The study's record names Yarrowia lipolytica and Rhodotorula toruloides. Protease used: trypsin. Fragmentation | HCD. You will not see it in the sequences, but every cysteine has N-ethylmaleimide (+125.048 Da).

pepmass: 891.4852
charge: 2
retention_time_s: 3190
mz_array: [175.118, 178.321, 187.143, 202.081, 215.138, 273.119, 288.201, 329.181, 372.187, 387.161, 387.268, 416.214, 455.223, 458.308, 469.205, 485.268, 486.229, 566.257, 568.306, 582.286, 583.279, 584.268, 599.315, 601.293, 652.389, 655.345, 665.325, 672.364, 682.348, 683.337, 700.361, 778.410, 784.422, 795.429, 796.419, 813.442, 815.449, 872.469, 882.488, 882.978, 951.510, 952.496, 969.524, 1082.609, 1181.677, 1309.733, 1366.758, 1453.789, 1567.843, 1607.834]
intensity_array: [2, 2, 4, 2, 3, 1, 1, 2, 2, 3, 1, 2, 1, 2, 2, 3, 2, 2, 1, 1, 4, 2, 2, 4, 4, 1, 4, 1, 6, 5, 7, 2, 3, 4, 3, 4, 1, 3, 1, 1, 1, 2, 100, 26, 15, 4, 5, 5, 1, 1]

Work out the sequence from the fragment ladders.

The neutral mass of the precursor (m/z 891.4852, 2+) is 1780.956 Da.

y series, read from the C-terminus, starting from water plus a proton (19.018):
y1 175.118: +156.100 = R
y2 288.201: +113.083 = L/I
y3 387.268: +99.067 = V
y4 458.308: +71.040 = A
y6 652.389: +194.081 = possibly G + H (order not shown)
y7 815.449: +163.060 = Y
y8 872.469: +57.020 = G
y9 969.524: +97.055 = P
y10 1082.609: +113.085 = L/I
y11 1181.677: +99.068 = V
y12 1309.733: +128.056 = Q
y13 1366.758: +57.025 = G
y14 1453.789: +87.031 = S
y15 1567.843: +114.054 = N
Step from the last y ion to MH+: 214.12 = possibly L/I + T (order not shown)

b series, read from the N-terminus, beginning at a proton (1.007):
b2 215.138: +214.131 = possibly L/I + T (order not shown)
b3 329.181: +114.043 = N
b4 416.214: +87.033 = S
b6 601.293: +185.079 = possibly A + N, or G + Q (order not shown)
b7 700.361: +99.068 = V
b8 813.442: +113.081 = L/I
b(n) 1607.834: +794.392 = a stretch of undetermined residues
MH+ less water exceeds the last b ion by 156.12, corresponding to R

Reading, N- to C-terminus: [214.131 Da]NSGQVLPGY[194.081 Da]AVLR (unresolved stretches are given as masses). Mass does not tell L from I, so L stands for either.

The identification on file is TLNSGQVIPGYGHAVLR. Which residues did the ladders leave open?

TL weighs 214.132, for the gap of 214.131.
GH weighs 194.080, for the gap of 194.081.
Whole peptide: calculated 1780.958 Da, measured 1780.956.

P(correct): 0.99
Interpreted peaks: 175.12 = y1, 187.14 = a2, 202.08 = NS internal, 215.14 = b2, 273.12 = SGQ internal, 288.20 = y2, 329.18 = b3, 372.19 = LNSG internal, 387.16 = NSGQ internal, 387.27 = y3, 416.21 = b4, 455.22 = b5-H2O, 458.31 = y4, 485.27 = y9++, 583.28 = b6-H2O, 584.27 = b6-NH3, 601.29 = b6, 652.39 = y6, 672.36 = a7, 682.35 = b7-H2O, 683.34 = b7-NH3, 700.36 = b7, 784.42 = y15++, 795.43 = b8-H2O, 796.42 = b8-NH3, 813.44 = b8, 815.45 = y7, 872.47 = y8, 882.49 = parent-H2O++, 882.98 = parent-NH3++, 952.50 = y9-NH3, 969.52 = y9, 1082.61 = y10, 1181.68 = y11, 1309.73 = y12, 1366.76 = y13, 1453.79 = y14, 1567.84 = y15, 1607.83 = b16